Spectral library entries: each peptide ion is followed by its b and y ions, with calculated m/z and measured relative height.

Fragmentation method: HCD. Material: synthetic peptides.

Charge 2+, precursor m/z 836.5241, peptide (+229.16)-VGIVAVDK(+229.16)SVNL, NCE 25
246.145 = 5% (y2), 329.239 = 67% (b1), 386.260 = 19% (b2), 499.344 = 65% (b3), 598.413 = 48% (b4)
620.905 = 26% (b8++), 664.421 = 36% (b9++), 669.450 = 26% (b5), 713.955 = 100% (b10++), 768.518 = 29% (b6)
770.977 = 67% (b11++), 789.503 = 88% (y5), 883.545 = 71% (b7), 904.530 = 27% (y6), 1003.599 = 14% (y7)
1074.636 = 31% (y8), 1173.704 = 25% (y9), 1286.788 = 4% (y10), 1343.810 = 26% (y11)

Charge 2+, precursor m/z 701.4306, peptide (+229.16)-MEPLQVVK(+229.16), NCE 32
361.211 = 39% (b1), 376.276 = 47% (y1), 456.808 = 1% (y6++), 475.344 = 36% (y2), 490.253 = 100% (b2)
521.329 = 2% (y7++), 574.413 = 27% (y3), 587.306 = 7% (b3), 700.390 = 15% (b4), 702.471 = 19% (y4)
815.555 = 7% (y5), 828.449 = 32% (b5), 912.608 = 91% (y6), 927.517 = 26% (b6), 1026.586 = 22% (b7)
1041.651 = 21% (y7)

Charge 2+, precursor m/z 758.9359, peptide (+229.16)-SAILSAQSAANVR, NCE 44
175.119 = 57% (y1), 274.187 = 11% (y2), 317.202 = 62% (b1), 388.239 = 100% (b2), 459.267 = 8% (y4)
501.323 = 69% (b3), 530.305 = 10% (y5), 614.407 = 46% (b4), 617.337 = 12% (y6), 701.440 = 42% (b5)
745.395 = 7% (y7), 772.477 = 20% (b6), 816.432 = 13% (y8), 900.535 = 10% (b7), 903.464 = 29% (y9)
987.567 = 6% (b8), 1016.548 = 30% (y10), 1058.604 = 3% (b9), 1129.632 = 14% (y11), 1200.670 = 11% (y12)
1342.753 = 8% (b12)

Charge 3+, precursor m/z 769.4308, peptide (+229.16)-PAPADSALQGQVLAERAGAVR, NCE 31
175.119 = 25% (y1), 315.196 = 10% (y6++), 398.260 = 25% (b2), 681.377 = 20% (b5), 734.423 = 5% (y14++)
769.942 = 100% (y15++), 813.458 = 40% (y16++), 839.446 = 15% (b7), 952.530 = 10% (b8), 955.016 = 30% (y19++)
990.535 = 5% (y20++), 1017.052 = 5% (b19++), 1066.587 = 20% (b20++)

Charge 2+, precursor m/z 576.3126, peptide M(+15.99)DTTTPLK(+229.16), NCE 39
263.070 = 46% (b2), 344.234 = 1% (y4++), 364.117 = 12% (b3), 376.276 = 35% (y1), 489.360 = 11% (y2)
586.413 = 100% (y3), 687.460 = 17% (y4), 788.508 = 10% (y5), 889.556 = 4% (y6), 1004.583 = 1% (y7)

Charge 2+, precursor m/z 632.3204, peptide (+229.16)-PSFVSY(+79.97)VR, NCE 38
175.119 = 100% (y1), 274.187 = 8% (y2), 414.255 = 19% (b2), 517.217 = 4% (y3), 561.323 = 38% (b3)
604.249 = 19% (y4), 660.392 = 45% (b4), 703.317 = 18% (y5), 747.424 = 31% (b5), 850.386 = 15% (y6)
937.418 = 16% (y7), 990.453 = 19% (b6)

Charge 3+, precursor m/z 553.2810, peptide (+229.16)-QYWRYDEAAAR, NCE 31
175.119 = 85% (y1), 246.156 = 7% (y2), 317.193 = 10% (y3), 358.229 = 17% (b1), 388.230 = 33% (y4)
432.240 = 30% (b4++), 513.772 = 6% (b5++), 517.273 = 72% (y5), 521.292 = 53% (b2), 569.275 = 7% (y9++)
571.285 = 100% (b6++), 632.300 = 26% (y6), 635.806 = 30% (b7++), 650.807 = 11% (y10++), 671.325 = 32% (b8++)
706.843 = 68% (b9++), 742.362 = 56% (b10++), 795.363 = 46% (y7)

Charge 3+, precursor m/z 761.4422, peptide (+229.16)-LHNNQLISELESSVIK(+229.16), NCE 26
343.254 = 1% (b1), 354.703 = 1% (b4++), 376.276 = 37% (y1), 418.732 = 22% (b5++), 475.274 = 48% (b6++)
480.313 = 2% (b2), 489.360 = 100% (y2), 531.817 = 35% (b7++), 567.334 = 2% (y8++), 575.333 = 12% (b8++)
588.428 = 28% (y3), 594.356 = 1% (b3), 639.854 = 56% (b9++), 675.460 = 28% (y4), 696.396 = 34% (b10++)
708.399 = 2% (b4), 760.917 = 60% (b11++), 804.433 = 24% (b12++), 836.458 = 4% (b5), 847.949 = 5% (b13++)
891.535 = 31% (y6), 897.483 = 3% (b14++), 949.542 = 8% (b6), 954.025 = 4% (b15++), 1004.619 = 11% (y7)
1062.626 = 16% (b7), 1133.661 = 4% (y8), 1149.658 = 2% (b8), 1220.694 = 13% (y9), 1278.700 = 4% (b9)
1333.778 = 3% (y10), 1391.784 = 2% (b10)

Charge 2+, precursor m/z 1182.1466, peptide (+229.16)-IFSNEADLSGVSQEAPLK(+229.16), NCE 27
343.254 = 31% (b1), 376.276 = 51% (y1), 490.323 = 21% (b2), 577.355 = 11% (b3), 586.413 = 100% (y3)
657.450 = 45% (y4), 691.398 = 8% (b4), 786.492 = 9% (y5), 820.440 = 18% (b5), 891.477 = 14% (b6)
914.551 = 6% (y6), 1001.583 = 35% (y7), 1006.504 = 54% (b7), 1011.023 = 5% (y17++), 1100.651 = 5% (y8)
1119.588 = 26% (b8), 1157.673 = 17% (y9), 1206.620 = 20% (b9), 1244.705 = 22% (y10), 1263.642 = 6% (b10)
1357.789 = 27% (y11), 1362.710 = 18% (b11), 1472.816 = 4% (y12), 1543.853 = 8% (y13), 1706.844 = 8% (b14)
1777.881 = 13% (b15)